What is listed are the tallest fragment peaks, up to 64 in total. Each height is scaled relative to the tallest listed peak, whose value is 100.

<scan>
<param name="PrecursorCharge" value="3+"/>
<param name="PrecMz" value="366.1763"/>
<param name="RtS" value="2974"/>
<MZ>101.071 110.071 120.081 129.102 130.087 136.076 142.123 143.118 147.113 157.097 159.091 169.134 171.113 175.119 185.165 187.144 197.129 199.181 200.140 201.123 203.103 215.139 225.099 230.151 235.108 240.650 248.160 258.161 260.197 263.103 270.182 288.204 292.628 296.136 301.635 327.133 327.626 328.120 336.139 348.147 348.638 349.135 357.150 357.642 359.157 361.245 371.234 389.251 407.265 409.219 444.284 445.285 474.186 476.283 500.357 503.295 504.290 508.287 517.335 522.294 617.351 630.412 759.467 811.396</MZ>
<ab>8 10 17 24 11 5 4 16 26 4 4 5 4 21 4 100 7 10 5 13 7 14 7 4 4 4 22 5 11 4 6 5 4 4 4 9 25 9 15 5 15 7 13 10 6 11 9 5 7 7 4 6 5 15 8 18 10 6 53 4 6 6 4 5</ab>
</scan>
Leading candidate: KDDDTDFLK (good, 90%)
Modified residues: none
Calculated monoisotopic mass: 1095.5084 Da
Bond coverage: 6 of 8
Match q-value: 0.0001
Measured neutral mass: 1095.507 Da
Residues the ladder does not order: K1-D3
Fragment annotation: imm(F) at 120.08; y1-H2O at 129.10; y1-NH3 at 130.09; y1 at 147.11; y2 at 260.20; b3 at 359.16; y3 at 407.27; b4 at 474.19; y4 at 522.29

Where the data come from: Protease used: trypsin. Fragmentation by HCD.